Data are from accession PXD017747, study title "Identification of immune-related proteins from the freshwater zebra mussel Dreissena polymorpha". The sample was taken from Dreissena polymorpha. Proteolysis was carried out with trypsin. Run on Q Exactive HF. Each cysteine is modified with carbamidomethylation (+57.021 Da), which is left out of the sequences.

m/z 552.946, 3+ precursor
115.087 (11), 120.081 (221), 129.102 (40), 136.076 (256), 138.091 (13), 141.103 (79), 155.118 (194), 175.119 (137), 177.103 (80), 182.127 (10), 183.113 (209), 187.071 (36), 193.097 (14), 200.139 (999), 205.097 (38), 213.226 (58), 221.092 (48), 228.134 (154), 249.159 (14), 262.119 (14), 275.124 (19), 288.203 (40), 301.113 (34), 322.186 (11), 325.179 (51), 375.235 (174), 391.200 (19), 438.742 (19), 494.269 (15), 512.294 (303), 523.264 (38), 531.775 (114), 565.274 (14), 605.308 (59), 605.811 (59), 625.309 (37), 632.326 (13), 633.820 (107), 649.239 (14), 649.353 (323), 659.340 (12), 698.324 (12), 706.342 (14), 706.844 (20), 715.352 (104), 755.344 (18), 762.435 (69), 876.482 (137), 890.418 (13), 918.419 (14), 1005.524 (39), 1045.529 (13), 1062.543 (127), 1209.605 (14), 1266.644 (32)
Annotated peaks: 120.081 -> imm. F | 136.076 -> imm. Y | 175.119 -> y1 | 177.103 -> int GF-CO | 187.071 -> int GE | 193.097 -> int YG-CO | 200.139 -> a2 | 205.097 -> int GF | 221.092 -> int YG | 228.134 -> b2 | 262.119 -> int GFG | 275.124 -> int HH | 288.203 -> y2 | 301.113 -> int GEN | 325.179 -> y5++ | 375.235 -> y3 | 391.200 -> b3 | 438.742 -> y7++ | 512.294 -> y4 | 523.264 -> y9-NH3++ | 531.775 -> y9++ | 605.308 -> y10++ | 605.811 -> y10++ iso1 | 625.309 -> y11-NH3++ | 632.326 -> y5-NH3 | 633.820 -> y11++ | 649.353 -> y5 | 706.342 -> y12-H2O++ | 706.844 -> y12-NH3++ | 715.352 -> y12++ | 762.435 -> y6 | 876.482 -> y7 | 1005.524 -> y8 | 1062.543 -> y9 | 1209.605 -> y10 | 1266.644 -> y11
Assignment: NIYGFGENIHHSLR (0.99)
Modifications: none; Theoretical neutral mass: 1655.8168 Da; Matched intensity: 84%; Backbone bonds with an ion: 12 of 13; Species: Dreissena polymorpha; Measured neutral mass: 1655.816 Da; Residues the ladder does not order: N1-I2